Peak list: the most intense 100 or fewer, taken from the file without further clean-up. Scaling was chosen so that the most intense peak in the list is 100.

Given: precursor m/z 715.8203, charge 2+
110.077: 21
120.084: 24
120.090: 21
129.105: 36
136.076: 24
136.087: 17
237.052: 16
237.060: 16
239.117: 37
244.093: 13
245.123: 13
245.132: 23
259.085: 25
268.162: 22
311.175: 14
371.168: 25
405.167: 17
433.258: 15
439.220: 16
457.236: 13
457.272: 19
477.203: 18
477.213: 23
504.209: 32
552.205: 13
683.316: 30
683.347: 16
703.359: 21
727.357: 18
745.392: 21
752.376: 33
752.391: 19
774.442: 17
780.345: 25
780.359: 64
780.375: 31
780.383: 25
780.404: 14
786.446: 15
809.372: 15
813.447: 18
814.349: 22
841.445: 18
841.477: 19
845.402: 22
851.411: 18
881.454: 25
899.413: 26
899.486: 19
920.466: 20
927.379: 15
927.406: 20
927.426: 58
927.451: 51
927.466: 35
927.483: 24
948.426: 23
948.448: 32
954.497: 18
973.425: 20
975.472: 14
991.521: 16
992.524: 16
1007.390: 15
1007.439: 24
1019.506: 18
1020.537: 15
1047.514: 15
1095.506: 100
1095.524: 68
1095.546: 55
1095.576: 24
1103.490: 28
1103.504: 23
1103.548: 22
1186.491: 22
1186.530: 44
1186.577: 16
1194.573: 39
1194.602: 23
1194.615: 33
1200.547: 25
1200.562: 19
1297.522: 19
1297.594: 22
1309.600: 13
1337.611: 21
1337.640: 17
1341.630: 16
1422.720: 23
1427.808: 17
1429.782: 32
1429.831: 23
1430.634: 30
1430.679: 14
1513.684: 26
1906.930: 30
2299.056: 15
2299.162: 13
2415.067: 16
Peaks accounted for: 136.076: Y immonium; 237.052: y2; 245.132: b2; 504.209: y5; 814.349: b7; 927.426: b8; 1095.524: b10; 1186.530: y11; 1194.602: b11; 1297.594: b12; 1430.634: prec
Suggested sequence: FPPDHYGLPAVCD
Conf.: 0.90
Chemical formula: C66H91N15O19S | Calculated mass: 1429.6336 Da | Organism: Homo sapiens | Neutral mass: 1429.626 Da | Order taken from the database: F1-P2, P3-G7, P9-A10

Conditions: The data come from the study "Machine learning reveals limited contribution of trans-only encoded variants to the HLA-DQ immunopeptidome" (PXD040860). Sampled organism(s): Homo sapiens. These peptides were analyzed without prior protease digestion. Note that the instrument was TripleTOF 5600.